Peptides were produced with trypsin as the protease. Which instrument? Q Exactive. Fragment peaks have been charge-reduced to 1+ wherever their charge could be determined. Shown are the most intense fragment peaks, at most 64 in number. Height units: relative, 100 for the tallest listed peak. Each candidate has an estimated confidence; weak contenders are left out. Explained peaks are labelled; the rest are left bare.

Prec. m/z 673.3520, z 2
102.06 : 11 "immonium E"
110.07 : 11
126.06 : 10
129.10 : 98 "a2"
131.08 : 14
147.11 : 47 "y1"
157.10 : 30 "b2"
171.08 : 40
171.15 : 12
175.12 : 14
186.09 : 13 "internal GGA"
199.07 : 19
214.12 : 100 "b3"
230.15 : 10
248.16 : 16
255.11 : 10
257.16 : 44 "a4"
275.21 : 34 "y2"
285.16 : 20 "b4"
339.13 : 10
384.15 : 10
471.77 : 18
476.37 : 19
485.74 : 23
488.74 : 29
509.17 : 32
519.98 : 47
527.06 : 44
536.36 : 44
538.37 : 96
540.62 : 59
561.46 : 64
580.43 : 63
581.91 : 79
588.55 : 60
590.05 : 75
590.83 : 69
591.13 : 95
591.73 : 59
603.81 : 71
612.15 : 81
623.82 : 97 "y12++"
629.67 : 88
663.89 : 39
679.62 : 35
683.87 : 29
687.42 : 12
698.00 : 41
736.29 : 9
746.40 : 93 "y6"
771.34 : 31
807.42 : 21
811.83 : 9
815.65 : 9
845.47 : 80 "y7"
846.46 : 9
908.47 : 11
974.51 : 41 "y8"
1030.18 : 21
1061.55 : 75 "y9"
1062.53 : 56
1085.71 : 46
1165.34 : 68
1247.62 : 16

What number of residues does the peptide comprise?
Number of residues: 13.

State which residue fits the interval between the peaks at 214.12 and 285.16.
The peaks are 71.04 apart, matching alanine (A) with residue mass 71.04.

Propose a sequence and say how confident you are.
VGGASEVEVNEKK [0.99]

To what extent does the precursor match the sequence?
Theoretical m/z 673.3515; mass error +0.7 ppm.